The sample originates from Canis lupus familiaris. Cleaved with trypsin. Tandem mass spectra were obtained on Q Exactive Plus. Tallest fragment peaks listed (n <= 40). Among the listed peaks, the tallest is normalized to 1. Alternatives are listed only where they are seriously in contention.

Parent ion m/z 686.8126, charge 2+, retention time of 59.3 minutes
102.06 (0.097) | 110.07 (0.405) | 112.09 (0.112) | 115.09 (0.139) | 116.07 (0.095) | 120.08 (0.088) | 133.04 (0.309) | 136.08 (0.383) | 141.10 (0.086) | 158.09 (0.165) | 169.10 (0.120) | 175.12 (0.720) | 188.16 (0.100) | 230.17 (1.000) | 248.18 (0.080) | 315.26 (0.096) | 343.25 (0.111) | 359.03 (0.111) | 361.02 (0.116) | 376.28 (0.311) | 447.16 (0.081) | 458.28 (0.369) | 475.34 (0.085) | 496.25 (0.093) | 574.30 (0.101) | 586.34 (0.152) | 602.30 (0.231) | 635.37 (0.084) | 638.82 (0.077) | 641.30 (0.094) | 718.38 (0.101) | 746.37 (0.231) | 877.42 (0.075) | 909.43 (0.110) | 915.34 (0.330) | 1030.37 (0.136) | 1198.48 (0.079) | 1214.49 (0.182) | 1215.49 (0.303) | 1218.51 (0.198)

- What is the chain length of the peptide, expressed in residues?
  Its length is 8 residues.

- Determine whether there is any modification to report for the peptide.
  Affirmative: a TMT 6/10/11-plex tag on the N-terminus, carbamidomethylation on C4 and carbamidomethylation on C6.

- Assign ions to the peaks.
  m/z 175.12: y1
m/z 915.34: y6
m/z 1030.37: y7
m/z 343.25: b1
m/z 458.28: b2
m/z 586.34: b3
m/z 746.37: b4
m/z 909.43: b5
m/z 158.09: y1-NH3
m/z 447.16: y3-NH3
m/z 315.26: a1
m/z 102.06: Imm-E
m/z 112.09: Imm-R-NH3
m/z 133.04: Imm-C(cam)
m/z 136.08: Imm-Y
m/z 230.17: cleaved tag

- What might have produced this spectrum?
  #1 [TMT6plex]-LDQC[Carbamidomethyl]YC[Carbamidomethyl]ER (firm, 99%)

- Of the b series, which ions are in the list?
  b1, b2, b3, b4 and b5.